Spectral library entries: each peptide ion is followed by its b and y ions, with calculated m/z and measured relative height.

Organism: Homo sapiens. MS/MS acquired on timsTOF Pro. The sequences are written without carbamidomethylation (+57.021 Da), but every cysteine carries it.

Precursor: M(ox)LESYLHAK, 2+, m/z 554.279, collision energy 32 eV
218.150[955] y2+, 261.127[511] b2+, 355.209[910] y3+, 390.169[222] b3+, 468.293[544] y4+, 631.356[488] y5+, 640.265[577] b5+, 718.388[999] y6+,
847.431[755] y7+, 890.408[255] b7+, 960.515[488] y8+

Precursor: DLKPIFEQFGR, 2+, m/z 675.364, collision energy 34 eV
567.350[856] b5+, 636.310[623] y5+, 783.378[311] y6+, 896.462[999] y7+, 993.515[623] y8+, 1121.610[441] y9+

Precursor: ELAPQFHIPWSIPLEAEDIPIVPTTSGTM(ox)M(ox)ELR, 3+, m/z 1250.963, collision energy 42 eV
411.224[826] b4+, 628.286[999] y11++, 710.375[754] b12++, 711.316[326] y5+, 782.889[693] y14++, 869.386[428] y7+, 879.964[703] b15++, 936.494[285] b8+,
956.418[357] y8+, 1037.518[550] b18++, 1057.465[255] y9+, 1094.060[336] b19++, 1142.586[408] b20++, 1166.574[459] y21++, 1199.128[744] b21++, 1223.116[275] y22++,
1248.662[846] b22++, 1255.566[122] y11+, 1354.634[347] y12+, 1564.771[520] y14+

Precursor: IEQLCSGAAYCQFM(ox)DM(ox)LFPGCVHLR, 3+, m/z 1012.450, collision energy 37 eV
243.134[436] b2+, 371.193[460] b3+, 371.195[848] y6++, 419.721[943] y7++, 484.277[246] b4+, 493.255[500] y8++, 644.307[999] b5+, 680.829[420] y11++,
731.339[222] b6+, 838.435[380] y7+, 930.435[206] b9+, 971.925[634] y15++, 1088.975[547] y17++, 1093.498[420] b10+, 1153.005[896] y19++, 1196.521[79] y20++,
1276.536[444] y21++, 1333.078[214] y22++, 1381.588[317] b12+, 1397.107[785] y23++

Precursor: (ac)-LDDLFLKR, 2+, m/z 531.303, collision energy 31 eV
271.129[245] b2+, 303.214[232] y2+, 386.156[386] b3+, 416.298[300] y3+, 499.240[304] b4+, 563.366[549] y4+, 646.308[272] b5+, 676.450[340] y5+,
791.477[331] y6+, 906.504[999] y7+

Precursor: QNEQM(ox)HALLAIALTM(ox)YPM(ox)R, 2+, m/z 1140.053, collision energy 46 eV
419.207[999] y3+, 582.270[773] y4+, 784.304[360] b6+, 830.354[386] y6+, 968.425[853] b8+, 1014.475[559] y8+, 1081.510[839] b9+, 1127.559[146] y9+

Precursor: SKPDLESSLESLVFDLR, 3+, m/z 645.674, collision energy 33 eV
288.203[331] y2+, 335.674[529] b6++, 403.230[351] y3+, 422.706[366] b8++, 428.214[223] b4+, 541.298[148] b5+, 550.298[727] y4+, 587.285[410] b11++,
649.367[999] y5+, 670.341[237] b6+, 757.373[114] b7+, 762.451[247] y6+, 844.405[213] b8+, 849.483[480] y7+, 957.489[104] b9+, 978.525[223] y8+,
1086.531[252] b10+, 1091.609[302] y9+, 1173.563[262] b11+

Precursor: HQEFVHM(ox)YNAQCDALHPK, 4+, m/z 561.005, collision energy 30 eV
244.166[335] y2+, 266.125[776] b2+, 381.224[379] y3+, 389.685[490] b6++, 395.167[385] b3+, 463.203[459] b7++, 494.309[527] y4+, 542.236[348] b4+,
544.735[453] b8++, 565.346[242] y5+, 601.756[999] b9++, 637.275[422] b10++, 641.304[664] b5+, 680.373[434] y6+, 778.363[261] b6+, 840.403[174] y7+,
968.462[62] y8+

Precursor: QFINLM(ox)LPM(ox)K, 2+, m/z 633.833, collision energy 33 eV
276.134[590] b2+, 389.218[79] b3+, 391.201[999] y3+, 504.285[779] y4+, 651.320[409] y5+, 764.404[480] y6+, 878.447[330] y7+, 991.531[322] y8+,
1138.600[291] y9+

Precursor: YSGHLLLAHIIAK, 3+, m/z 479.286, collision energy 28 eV
218.150[295] y2+, 279.637[234] b5++, 291.192[295] y5++, 331.234[467] y3+, 336.179[226] b6++, 383.253[417] y7++, 439.795[283] y8++, 444.318[256] y4+,
445.183[498] b4+, 496.337[226] y9++, 496.769[999] b9++, 553.311[272] b10++, 558.267[402] b5+, 564.866[222] y10++, 581.377[256] y5+, 593.377[134] y11++,
636.893[325] y12++, 652.414[226] y6+, 671.351[742] b6+, 765.498[195] y7+, 784.435[295] b7+, 855.472[199] b8+, 878.582[180] y8+, 991.666[184] y9+,
992.531[237] b9+

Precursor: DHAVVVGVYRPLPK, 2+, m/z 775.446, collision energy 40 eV
244.166[139] y2+, 253.093[489] b2+, 324.130[999] b3+, 423.199[520] b4+, 454.302[50] y4+, 522.267[253] b5+, 610.404[177] y5+, 621.336[151] b6+,
678.357[153] b7+, 773.467[386] y6+, 777.425[143] b8+, 872.535[84] y7+, 929.557[611] y8+, 940.489[44] b9+, 1028.625[143] y9+, 1096.590[20] b10+,
1127.693[245] y10+, 1226.762[80] y11+, 1297.799[76] y12+, 1306.727[107] b12+